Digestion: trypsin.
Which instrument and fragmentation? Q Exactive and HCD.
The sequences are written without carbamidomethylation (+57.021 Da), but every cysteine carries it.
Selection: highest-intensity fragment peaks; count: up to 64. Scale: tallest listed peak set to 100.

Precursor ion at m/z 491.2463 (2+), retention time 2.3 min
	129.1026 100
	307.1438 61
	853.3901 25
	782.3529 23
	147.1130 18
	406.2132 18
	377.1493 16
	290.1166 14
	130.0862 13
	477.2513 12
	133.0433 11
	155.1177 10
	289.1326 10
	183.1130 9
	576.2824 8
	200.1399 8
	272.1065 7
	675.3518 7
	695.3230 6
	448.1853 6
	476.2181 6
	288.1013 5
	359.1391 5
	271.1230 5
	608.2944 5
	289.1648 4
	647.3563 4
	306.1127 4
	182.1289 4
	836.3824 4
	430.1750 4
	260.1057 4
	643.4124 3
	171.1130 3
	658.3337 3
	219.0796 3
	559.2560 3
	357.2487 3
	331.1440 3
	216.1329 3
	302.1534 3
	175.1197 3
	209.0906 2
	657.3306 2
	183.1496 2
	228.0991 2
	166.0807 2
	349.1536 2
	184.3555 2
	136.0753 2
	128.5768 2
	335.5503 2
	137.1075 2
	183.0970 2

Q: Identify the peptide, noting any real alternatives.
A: KASSMAVCK 99%

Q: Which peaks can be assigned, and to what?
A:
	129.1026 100 y1-H2O
	307.1438 61 y2
	853.3901 25 y8
	782.3529 23 y7
	147.1130 18 y1
	406.2132 18 y3
	377.1493 16 internal ASSM
	290.1166 14 y2-NH3
	130.0862 13 y1-NH3
	477.2513 12 y4
	133.0433 11 immonium C(cam)
	155.1177 10 ?
	289.1326 10 y2-H2O
	183.1130 9 b2-NH3
	576.2824 8 b6
	200.1399 8 b2
	272.1065 7 ?
	675.3518 7 b7
	695.3230 6 y6
	448.1853 6 ?
	476.2181 6 ?
	288.1013 5 internal SSM-H2O
	359.1391 5 ?
	271.1230 5 ?
	608.2944 5 y5
	289.1648 4 ?
	647.3563 4 a7
	306.1127 4 internal SSM
	182.1289 4 b2-H2O
	836.3824 4 ?
	430.1750 4 ?
	260.1057 4 internal VC
	643.4124 3 ?
	171.1130 3 internal AV
	658.3337 3 ?
	219.0796 3 internal SM
	559.2560 3 b6-NH3
	357.2487 3 ?
	331.1440 3 internal AVC
	216.1329 3 ?
	302.1534 3 internal MAV
	175.1197 3 ?
	209.0906 2 ?
	657.3306 2 ?
	183.1496 2 ?
	228.0991 2 ?
	166.0807 2 ?
	349.1536 2 ?
	184.3555 2 ?
	136.0753 2 ?
	128.5768 2 ?
	335.5503 2 ?
	137.1075 2 ?
	183.0970 2 ?

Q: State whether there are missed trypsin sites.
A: Yes; the enzyme missed 1, after K1.

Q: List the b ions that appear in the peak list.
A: b2, b6 and b7.

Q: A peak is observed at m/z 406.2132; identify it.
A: mz=406.2132; ion=y3; description=the last 3 residues (VCK), charge 1+